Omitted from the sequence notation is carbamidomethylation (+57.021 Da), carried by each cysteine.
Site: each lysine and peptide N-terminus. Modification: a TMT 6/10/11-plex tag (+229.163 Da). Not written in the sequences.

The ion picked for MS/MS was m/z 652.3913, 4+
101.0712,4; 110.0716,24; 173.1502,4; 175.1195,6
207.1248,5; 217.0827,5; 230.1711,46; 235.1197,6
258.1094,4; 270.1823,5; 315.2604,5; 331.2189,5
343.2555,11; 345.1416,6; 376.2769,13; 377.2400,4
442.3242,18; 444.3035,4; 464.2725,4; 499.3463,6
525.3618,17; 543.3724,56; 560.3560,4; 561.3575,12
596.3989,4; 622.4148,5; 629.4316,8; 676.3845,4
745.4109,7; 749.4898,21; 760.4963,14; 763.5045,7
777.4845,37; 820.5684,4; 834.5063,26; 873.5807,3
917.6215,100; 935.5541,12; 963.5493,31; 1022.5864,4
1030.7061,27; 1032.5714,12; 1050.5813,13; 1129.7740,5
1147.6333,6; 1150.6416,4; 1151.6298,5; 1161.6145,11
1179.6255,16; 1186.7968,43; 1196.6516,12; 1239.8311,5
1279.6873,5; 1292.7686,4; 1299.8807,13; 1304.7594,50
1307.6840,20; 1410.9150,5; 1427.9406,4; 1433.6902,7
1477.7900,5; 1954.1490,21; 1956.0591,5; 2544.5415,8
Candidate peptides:
1) LVTPHGESEQIGVIPSKK [confident, 99%]
PTMs: only the fixed ones; Explained intensity: 75%; Bonds covered: 15 of 17; Organism: Homo sapiens
Peak assignments: imm(Q) at 101.07, imm(H) at 110.07, internal PH-CO at 207.12, internal ES at 217.08, whole tag at 230.17, internal PH at 235.12, internal EQ at 258.11, internal IGV at 270.18, a1 at 315.26, b1 at 343.26, internal SEQ at 345.14, y1 at 376.28, b2 at 442.32, b3-H2O at 525.36, b3 at 543.37, b4-H2O at 622.41, a5 at 749.49, b5 at 777.48, y3 at 820.57, b6 at 834.51, y4 at 917.62, a7 at 935.55, b7 at 963.55, a8 at 1022.59, y5 at 1030.71, b8-H2O at 1032.57, b8 at 1050.58, y6 at 1129.77, a9 at 1151.63, b9-H2O at 1161.61, b9 at 1179.63, y7 at 1186.80, a10 at 1279.69, y8 at 1299.88, b10 at 1307.68, y9-NH3 at 1410.92, y9 at 1427.94, b12 at 1477.79

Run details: Sample: Homo sapiens. Sample details: strain: iPSC line with NKX2-1 GFP and SFTPC tdTomato reporters; material: iPSC-derived alveolar epithelial type 2 cells; genotype: doxycycline-inducible KRAS G12D in AAVS1; extract: whole proteome; tmt mix: doxycycline vs vehicle. Proteins were proteolysed with trypsin. Recorded on Q Exactive HF-X. Where isotope peaks gave a fragment's charge, it was converted to its singly charged m/z.